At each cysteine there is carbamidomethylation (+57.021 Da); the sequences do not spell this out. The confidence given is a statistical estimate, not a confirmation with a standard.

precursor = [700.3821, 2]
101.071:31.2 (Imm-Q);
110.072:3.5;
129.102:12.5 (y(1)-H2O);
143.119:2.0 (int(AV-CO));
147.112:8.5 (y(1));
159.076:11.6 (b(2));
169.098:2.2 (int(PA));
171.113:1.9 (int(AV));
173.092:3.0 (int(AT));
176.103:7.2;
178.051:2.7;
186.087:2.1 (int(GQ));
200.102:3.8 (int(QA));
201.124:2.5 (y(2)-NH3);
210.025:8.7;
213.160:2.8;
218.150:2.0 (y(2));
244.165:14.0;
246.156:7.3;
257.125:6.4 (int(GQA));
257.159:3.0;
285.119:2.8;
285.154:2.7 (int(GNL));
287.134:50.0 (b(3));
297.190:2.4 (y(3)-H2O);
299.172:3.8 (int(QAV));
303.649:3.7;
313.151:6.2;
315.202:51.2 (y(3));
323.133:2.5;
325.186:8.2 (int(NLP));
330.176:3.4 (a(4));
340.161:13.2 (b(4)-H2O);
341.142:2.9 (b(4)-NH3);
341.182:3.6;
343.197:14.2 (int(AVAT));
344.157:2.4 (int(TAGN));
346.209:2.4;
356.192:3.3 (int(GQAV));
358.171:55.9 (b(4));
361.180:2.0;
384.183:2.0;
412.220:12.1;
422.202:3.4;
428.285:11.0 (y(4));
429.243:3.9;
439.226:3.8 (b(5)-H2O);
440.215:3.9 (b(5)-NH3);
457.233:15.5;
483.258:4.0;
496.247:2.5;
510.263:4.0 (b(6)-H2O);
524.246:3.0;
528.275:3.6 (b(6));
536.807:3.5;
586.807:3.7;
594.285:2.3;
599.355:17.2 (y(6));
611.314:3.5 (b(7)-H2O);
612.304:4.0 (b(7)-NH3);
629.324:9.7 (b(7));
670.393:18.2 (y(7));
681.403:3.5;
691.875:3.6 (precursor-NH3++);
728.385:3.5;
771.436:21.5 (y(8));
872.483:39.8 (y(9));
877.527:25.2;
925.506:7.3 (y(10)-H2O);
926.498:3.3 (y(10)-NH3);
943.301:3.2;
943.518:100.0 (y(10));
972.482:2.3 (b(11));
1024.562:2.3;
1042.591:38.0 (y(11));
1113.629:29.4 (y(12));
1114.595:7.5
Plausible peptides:
- TGQAVATTAGNLPAK, probability 0.99
Mods: none | Formula: C59H102N18O21 | Calculated monoisotopic mass: 1398.7467 Da | Precursor mass error: +2.1 ppm | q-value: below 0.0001 | Protein match: Macro domain-containing protein (RAM_39425, A0A9R0P503) | Residues: 62-76 | Species: Amycolatopsis mediterranei | Measured neutral mass: 1398.750 Da | Order not shown by the fragments: T1-G2, G10-N11

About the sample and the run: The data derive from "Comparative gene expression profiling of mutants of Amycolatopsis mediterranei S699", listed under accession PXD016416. Sample source (organism): Amycolatopsis mediterranei S699. Sample details: material: cells. Cleavage enzyme: trypsin. Tandem mass spectra were obtained on Q Exactive.